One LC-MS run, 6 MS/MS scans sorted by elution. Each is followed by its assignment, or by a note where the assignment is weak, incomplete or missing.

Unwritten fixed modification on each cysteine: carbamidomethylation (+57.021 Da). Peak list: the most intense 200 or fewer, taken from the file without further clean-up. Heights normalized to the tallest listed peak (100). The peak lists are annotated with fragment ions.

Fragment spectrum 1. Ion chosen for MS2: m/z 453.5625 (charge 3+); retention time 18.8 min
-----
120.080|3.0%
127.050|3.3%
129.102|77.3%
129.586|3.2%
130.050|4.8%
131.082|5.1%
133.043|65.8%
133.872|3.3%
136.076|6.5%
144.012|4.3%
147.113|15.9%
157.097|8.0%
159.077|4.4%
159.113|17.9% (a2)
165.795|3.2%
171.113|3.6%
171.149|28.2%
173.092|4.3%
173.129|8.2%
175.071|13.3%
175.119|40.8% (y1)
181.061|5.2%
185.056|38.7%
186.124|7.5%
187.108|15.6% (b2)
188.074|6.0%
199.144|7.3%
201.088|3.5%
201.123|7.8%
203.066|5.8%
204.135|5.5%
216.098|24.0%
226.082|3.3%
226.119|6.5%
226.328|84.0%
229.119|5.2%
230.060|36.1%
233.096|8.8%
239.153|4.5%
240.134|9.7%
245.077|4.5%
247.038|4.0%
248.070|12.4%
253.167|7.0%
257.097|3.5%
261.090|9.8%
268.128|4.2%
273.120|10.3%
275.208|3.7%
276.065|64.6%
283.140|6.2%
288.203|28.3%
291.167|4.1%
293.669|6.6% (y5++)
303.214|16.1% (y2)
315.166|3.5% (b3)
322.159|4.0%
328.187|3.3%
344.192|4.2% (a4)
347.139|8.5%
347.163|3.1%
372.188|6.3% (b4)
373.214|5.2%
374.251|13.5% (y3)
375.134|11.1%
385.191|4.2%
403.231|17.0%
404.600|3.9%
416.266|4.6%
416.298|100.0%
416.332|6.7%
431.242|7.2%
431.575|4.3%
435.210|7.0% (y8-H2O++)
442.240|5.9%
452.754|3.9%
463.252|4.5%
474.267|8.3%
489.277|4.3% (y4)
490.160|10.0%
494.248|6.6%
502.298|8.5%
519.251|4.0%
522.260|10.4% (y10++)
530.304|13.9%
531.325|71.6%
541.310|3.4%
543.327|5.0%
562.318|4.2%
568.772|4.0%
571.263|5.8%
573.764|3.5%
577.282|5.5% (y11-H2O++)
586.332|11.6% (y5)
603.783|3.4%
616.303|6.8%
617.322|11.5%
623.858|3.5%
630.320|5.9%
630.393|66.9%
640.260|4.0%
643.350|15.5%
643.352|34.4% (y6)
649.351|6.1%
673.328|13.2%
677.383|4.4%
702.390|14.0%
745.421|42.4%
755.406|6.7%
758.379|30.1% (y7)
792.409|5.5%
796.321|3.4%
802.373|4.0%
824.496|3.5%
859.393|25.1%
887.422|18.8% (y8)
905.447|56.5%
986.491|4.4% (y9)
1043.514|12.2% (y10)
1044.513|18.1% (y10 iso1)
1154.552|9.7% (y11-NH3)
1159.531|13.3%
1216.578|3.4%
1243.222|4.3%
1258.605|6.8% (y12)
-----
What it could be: {"VSQGVEDGPDAKR picked at isotope +1": "99%"}

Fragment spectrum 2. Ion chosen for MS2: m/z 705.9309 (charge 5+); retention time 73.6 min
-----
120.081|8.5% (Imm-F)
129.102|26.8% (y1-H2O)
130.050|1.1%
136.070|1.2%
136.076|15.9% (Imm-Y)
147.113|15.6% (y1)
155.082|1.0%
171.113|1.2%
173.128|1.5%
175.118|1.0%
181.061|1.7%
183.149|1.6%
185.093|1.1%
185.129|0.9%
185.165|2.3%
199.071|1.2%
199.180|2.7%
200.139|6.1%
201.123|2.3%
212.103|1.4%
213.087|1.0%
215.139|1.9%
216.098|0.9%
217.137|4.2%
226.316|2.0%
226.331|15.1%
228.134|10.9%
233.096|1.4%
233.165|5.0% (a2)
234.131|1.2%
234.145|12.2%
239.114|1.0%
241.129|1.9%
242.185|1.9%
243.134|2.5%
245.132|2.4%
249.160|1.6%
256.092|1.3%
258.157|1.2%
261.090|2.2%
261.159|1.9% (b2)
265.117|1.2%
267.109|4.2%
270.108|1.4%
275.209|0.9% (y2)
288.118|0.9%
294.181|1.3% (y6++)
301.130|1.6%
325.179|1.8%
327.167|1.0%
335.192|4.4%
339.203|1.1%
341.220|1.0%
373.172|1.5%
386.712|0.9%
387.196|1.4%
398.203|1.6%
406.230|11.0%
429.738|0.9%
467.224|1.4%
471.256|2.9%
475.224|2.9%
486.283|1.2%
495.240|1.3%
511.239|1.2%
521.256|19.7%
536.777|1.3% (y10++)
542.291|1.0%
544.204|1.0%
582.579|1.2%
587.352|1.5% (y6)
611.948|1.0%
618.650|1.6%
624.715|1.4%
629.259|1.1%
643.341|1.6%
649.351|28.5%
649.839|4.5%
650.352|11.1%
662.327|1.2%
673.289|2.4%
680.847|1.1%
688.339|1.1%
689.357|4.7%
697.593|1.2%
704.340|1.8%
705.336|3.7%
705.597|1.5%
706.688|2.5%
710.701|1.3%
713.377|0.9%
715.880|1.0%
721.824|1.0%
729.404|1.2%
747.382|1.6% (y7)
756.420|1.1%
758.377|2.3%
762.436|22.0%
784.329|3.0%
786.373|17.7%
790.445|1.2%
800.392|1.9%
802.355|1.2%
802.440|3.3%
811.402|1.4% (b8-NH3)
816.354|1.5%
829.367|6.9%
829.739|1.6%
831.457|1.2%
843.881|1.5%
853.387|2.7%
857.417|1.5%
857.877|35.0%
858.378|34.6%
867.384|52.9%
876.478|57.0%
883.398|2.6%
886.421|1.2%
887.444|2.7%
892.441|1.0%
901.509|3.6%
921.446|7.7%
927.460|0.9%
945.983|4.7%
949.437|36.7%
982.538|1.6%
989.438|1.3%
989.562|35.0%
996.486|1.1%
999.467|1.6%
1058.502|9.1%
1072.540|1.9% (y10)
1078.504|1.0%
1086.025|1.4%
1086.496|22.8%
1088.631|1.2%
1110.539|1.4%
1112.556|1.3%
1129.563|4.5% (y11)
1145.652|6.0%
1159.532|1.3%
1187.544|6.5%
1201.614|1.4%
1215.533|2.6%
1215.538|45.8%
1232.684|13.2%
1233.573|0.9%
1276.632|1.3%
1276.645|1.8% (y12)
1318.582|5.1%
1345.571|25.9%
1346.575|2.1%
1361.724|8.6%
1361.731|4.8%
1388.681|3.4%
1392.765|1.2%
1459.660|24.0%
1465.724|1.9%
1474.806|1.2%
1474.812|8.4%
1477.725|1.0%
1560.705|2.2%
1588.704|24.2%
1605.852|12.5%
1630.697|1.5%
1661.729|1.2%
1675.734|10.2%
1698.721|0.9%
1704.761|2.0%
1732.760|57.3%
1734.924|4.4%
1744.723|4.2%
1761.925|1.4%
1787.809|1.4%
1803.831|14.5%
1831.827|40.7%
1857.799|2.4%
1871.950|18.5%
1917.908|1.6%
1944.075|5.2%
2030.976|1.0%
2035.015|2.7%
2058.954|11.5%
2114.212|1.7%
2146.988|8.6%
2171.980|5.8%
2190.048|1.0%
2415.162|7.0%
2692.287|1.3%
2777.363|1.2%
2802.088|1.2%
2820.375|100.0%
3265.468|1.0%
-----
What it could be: {"LFPGGLDQKDMHGDSEYNIMFGPDICGPGTKK picked at isotope +1": "55%"}

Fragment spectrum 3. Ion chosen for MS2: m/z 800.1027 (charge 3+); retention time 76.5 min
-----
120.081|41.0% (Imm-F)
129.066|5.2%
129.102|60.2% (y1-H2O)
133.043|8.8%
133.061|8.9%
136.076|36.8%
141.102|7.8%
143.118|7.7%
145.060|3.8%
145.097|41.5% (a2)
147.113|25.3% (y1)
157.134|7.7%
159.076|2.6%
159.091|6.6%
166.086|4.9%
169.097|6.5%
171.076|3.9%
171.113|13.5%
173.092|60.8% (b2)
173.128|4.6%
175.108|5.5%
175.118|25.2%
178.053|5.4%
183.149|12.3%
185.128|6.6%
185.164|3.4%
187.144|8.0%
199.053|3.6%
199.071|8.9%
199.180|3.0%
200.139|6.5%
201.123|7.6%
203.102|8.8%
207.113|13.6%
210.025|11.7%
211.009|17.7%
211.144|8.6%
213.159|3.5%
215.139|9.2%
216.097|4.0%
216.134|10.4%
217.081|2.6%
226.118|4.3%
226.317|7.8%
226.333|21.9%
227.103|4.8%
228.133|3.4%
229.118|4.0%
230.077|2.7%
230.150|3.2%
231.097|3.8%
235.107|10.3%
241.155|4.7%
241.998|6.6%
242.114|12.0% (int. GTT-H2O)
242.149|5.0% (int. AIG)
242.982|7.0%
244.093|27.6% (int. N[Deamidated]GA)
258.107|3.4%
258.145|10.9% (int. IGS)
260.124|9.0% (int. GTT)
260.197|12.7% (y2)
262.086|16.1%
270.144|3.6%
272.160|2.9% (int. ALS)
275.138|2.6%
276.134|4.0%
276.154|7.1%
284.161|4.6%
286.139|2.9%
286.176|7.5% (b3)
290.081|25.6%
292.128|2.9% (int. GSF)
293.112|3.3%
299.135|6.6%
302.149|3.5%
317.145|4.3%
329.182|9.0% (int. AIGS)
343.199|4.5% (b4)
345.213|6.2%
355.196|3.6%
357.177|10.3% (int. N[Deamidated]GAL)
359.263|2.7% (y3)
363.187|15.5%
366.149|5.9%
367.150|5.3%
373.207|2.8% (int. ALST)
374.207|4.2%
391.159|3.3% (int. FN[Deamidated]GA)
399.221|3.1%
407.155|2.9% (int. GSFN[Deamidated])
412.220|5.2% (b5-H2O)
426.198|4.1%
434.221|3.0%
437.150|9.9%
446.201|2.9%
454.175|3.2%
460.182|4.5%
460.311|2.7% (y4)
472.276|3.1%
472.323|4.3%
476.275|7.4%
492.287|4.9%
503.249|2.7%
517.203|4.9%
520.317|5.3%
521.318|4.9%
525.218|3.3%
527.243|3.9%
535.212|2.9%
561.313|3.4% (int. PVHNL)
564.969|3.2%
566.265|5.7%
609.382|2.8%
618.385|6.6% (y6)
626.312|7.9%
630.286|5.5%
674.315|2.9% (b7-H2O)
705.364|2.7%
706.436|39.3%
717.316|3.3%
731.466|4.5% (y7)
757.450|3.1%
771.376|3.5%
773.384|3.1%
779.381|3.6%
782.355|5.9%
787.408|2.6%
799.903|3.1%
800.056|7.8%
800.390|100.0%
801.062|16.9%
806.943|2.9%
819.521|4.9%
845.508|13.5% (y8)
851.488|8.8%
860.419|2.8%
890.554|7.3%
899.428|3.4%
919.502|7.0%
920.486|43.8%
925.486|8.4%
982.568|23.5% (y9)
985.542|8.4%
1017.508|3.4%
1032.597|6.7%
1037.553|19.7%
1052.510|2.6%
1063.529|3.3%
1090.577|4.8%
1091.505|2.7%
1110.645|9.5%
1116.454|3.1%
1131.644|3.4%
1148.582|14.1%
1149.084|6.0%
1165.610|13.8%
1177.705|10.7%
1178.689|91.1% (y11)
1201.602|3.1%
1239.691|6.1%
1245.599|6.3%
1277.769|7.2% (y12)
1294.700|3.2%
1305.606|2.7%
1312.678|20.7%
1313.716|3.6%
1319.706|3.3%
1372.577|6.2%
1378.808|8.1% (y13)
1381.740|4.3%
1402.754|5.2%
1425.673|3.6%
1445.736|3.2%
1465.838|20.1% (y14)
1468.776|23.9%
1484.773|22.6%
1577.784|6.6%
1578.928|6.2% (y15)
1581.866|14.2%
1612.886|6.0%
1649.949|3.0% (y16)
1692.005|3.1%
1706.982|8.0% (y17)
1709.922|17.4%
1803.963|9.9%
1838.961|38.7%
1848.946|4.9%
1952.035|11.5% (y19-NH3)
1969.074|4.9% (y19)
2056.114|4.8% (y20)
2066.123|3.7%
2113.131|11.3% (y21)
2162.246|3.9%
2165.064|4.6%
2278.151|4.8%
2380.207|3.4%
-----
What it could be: {"TAIGSFN[Deamidated]GALSTVPVHNLGTTVIK": "95%"}

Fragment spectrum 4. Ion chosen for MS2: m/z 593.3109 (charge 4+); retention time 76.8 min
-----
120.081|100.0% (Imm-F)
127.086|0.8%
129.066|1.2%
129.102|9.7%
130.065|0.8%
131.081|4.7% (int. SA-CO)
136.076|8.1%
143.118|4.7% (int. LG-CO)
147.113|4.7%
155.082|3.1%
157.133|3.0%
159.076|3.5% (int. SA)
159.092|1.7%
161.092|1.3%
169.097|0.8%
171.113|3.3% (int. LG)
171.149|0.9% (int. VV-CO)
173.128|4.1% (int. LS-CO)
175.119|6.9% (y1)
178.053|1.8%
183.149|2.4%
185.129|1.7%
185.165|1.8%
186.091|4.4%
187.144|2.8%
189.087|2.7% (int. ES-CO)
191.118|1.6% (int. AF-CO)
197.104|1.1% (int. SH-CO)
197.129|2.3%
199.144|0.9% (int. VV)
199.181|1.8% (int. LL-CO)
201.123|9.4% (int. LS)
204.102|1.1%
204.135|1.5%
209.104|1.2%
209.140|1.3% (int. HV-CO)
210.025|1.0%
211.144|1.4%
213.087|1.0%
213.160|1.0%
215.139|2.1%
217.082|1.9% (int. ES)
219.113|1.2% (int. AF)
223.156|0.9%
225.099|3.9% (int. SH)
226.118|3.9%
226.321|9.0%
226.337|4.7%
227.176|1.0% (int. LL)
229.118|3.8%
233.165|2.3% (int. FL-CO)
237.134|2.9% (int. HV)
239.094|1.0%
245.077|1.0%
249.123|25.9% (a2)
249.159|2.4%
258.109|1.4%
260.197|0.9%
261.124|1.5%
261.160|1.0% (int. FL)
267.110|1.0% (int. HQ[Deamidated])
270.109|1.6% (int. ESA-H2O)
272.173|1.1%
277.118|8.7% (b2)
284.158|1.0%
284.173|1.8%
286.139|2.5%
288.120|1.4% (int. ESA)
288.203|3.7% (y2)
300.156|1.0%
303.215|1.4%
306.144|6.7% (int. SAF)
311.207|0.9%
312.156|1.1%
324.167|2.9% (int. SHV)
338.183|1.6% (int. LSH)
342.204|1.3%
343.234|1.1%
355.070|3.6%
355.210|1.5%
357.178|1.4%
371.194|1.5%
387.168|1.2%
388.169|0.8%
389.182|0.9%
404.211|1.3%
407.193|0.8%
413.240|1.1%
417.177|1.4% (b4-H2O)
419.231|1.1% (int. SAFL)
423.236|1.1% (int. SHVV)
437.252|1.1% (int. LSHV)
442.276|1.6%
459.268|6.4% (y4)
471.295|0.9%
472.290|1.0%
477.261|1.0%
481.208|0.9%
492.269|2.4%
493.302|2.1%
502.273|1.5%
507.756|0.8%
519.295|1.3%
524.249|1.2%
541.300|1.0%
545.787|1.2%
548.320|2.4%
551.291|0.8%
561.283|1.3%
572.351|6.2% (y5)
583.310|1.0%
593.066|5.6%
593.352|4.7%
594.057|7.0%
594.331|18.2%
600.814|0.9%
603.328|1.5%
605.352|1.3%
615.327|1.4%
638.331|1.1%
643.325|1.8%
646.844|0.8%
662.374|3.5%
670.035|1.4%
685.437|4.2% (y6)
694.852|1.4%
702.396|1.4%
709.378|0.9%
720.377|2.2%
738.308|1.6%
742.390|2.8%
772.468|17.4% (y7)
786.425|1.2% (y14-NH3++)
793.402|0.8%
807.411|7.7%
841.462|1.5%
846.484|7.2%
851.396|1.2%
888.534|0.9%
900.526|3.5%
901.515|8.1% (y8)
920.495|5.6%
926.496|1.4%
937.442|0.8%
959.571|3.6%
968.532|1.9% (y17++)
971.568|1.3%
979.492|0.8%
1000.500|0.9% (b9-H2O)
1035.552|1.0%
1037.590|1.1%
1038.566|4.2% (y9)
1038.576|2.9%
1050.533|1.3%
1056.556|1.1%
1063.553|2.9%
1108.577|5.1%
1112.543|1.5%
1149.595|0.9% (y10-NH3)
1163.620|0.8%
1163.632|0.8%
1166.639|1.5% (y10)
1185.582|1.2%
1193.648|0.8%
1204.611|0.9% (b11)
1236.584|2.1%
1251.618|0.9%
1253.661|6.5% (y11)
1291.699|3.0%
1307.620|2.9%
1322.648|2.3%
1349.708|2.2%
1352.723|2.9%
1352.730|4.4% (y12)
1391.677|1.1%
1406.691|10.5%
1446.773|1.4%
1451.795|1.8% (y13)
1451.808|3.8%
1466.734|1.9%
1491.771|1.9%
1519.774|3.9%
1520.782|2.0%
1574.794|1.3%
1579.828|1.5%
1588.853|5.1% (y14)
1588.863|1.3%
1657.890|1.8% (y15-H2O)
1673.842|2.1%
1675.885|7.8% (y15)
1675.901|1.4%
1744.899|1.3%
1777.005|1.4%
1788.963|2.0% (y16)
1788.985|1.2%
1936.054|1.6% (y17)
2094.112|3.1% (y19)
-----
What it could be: {"FESAFLSHVVSQHQ[Deamidated]SLLGNIR": "90%", "FESAFLSHVVSQ[Deamidated]HQSLLGNIR": "5%"}
Localization is not certain.

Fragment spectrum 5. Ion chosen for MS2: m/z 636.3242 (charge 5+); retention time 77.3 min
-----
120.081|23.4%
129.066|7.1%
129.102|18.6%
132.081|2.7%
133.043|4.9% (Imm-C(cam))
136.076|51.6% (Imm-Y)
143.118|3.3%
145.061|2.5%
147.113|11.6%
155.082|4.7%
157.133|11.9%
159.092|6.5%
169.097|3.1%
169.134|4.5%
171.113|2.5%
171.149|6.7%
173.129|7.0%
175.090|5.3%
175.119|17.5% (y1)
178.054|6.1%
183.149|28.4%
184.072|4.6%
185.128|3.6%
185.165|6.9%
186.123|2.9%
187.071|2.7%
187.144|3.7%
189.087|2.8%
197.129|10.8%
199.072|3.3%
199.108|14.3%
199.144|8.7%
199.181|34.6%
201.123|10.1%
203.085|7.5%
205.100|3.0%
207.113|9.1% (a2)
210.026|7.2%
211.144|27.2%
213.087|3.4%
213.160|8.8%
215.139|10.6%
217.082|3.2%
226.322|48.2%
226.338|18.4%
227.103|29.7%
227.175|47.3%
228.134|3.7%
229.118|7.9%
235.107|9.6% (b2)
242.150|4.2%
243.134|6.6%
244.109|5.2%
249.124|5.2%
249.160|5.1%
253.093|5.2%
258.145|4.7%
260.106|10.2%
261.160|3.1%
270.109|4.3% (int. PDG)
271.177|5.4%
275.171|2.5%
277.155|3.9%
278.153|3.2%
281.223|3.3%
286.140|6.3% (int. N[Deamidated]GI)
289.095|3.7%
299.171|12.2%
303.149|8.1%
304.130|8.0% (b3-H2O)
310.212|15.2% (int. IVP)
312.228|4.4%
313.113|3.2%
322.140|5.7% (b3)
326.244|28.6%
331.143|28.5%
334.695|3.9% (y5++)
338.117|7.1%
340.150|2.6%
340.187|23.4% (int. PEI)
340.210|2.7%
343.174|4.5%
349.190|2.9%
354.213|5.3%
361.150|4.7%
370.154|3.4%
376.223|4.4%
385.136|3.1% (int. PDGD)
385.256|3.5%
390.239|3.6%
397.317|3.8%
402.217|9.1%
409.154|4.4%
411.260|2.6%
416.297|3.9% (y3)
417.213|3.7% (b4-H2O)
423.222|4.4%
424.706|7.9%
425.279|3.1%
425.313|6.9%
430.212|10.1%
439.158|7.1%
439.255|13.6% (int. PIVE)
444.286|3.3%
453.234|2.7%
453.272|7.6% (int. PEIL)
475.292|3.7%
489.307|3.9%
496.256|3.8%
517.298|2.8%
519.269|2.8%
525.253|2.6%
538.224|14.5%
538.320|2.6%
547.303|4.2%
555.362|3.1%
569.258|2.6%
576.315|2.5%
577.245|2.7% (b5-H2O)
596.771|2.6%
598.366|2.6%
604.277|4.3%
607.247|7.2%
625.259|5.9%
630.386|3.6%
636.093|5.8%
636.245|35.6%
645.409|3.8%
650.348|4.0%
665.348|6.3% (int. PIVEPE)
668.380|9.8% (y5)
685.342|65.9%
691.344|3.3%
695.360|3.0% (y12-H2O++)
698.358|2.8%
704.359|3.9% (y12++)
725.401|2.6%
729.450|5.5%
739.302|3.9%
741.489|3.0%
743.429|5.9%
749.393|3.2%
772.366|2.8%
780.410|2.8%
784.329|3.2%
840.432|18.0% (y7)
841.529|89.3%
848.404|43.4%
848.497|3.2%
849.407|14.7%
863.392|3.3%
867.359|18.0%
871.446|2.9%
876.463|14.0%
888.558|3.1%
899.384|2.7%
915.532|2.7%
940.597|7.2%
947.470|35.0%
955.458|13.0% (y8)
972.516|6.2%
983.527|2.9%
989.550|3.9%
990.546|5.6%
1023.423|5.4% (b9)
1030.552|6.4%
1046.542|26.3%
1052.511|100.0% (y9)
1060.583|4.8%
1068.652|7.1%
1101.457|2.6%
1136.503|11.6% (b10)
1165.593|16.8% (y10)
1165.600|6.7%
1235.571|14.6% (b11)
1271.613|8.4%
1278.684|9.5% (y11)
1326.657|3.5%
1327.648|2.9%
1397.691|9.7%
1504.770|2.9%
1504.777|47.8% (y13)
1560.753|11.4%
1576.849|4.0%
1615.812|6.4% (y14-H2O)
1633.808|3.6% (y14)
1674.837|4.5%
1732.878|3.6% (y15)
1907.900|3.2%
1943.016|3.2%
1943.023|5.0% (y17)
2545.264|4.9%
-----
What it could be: {"YASICQQN[Deamidated]GIVPIVEPEILPDGDHDLKR": "80%", "YASICQ[Deamidated]QNGIVPIVEPEILPDGDHDLKR": "5%", "YASICQQ[Deamidated]NGIVPIVEPEILPDGDHDLKR": "5%"}
Localization is not certain.

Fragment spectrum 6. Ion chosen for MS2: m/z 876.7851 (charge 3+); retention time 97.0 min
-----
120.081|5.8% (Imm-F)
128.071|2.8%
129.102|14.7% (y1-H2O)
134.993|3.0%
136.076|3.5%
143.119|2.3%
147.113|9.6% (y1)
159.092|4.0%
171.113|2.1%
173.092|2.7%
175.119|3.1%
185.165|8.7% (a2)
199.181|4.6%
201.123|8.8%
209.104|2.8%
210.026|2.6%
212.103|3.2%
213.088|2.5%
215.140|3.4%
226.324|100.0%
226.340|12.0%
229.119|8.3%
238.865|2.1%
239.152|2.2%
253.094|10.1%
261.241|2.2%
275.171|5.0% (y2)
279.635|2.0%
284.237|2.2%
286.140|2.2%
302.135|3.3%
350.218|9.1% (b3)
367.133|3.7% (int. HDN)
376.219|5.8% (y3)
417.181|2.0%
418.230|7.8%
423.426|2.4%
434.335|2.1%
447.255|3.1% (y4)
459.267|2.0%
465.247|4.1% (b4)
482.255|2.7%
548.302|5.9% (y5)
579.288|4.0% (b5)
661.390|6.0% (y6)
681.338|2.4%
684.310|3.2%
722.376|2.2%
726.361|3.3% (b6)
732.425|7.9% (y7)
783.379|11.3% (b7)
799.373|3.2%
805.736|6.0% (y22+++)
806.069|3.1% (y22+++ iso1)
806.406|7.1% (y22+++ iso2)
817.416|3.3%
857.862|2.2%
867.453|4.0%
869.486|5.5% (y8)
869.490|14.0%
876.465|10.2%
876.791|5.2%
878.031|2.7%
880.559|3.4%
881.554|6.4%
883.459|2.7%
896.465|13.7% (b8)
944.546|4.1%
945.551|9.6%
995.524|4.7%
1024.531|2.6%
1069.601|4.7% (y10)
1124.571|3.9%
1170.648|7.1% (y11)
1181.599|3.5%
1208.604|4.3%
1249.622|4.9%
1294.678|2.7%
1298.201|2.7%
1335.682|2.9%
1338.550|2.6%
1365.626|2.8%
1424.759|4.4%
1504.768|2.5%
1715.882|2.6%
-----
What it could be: {"VIHDNFGIMEGLMTTVHAITATQK picked at isotope +1": "99%"}

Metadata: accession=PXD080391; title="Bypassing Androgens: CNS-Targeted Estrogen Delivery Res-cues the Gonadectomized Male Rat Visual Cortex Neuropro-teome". The origin of the sample is Rattus norvegicus. For digestion, trypsin was used. Analysis was carried out on Orbitrap Exploris 480.